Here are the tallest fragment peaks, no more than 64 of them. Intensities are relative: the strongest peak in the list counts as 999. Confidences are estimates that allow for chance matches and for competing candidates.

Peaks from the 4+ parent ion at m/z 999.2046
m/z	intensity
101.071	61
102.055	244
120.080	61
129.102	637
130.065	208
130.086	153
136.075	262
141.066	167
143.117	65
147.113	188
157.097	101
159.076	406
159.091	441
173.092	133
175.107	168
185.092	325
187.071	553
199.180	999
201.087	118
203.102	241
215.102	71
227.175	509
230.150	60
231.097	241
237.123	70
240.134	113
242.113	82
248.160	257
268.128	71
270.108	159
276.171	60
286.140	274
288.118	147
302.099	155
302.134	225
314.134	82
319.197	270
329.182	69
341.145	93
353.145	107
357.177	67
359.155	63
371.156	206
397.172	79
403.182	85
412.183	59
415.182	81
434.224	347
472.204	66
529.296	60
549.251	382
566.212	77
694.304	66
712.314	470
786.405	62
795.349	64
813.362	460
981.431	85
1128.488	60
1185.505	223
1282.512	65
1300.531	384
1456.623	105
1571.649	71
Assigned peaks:
147.113  y1
248.160  y2
319.197  y3
434.224  y4
549.251  y5
712.314  y6
813.362  y7
1128.488  y9
1185.505  y10
1300.531  y11
1456.623  y13
187.071  b2
288.118  b3
129.102  y1-H2O
130.086  y1-NH3
230.150  y2-H2O
694.304  y6-H2O
795.349  y7-H2O
981.431  y8-H2O
1282.512  y11-H2O
270.108  b3-H2O
371.156  b4-H2O
472.204  b5-H2O
159.076  a2
157.097  internal GV
173.092  internal AT
175.107  internal TT-CO
185.092  internal TT-H2O
201.087  internal EA
203.102  internal TT
215.102  internal VD
231.097  internal ET
276.171  internal FK
286.140  internal AVD
302.099  internal DGE
302.134  internal TEA
329.182  internal AEK
357.177  internal AVDA
359.155  internal DAAT
403.182  internal TTEA
415.182  internal EAVD
101.071  Imm-Q
102.055  Imm-E
120.080  Imm-F
136.075  Imm-Y
159.091  Imm-W
Interpretation: GETTTEAVDAATAEKVFKQYAN[Ammonia-loss]DNGVDGEWTYDDATK
Confidence: very weak
Not ruled out: GETTTEAVDAATAEKVFKQYANDN[Ammonia-loss]GVDGEWTYDDATK (very weak); GETTTEAVDAATAEKVFKQ[Ammonia-loss]YANDNGVDGEWTYDDATK (very weak)
Measured neutral mass: 3992.789 Da

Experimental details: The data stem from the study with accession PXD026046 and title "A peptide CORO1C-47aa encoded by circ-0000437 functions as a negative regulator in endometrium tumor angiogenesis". This one is from Homo sapiens. Anti-HA or IgG immunoprecipitates digested to peptides; Easy-nLC 1000 C18 nanoLC, 195 min acetonitrile gradient; LTQ Orbitrap Elite positive mode, data-dependent top-10 HCD MS/MS. The sample: strain: HEC-1-B; material: cells; treatment: anti-HA immunoprecipitation. The proteins were cleaved with trypsin. Instrument = LTQ Orbitrap Elite; fragmentation = HCD.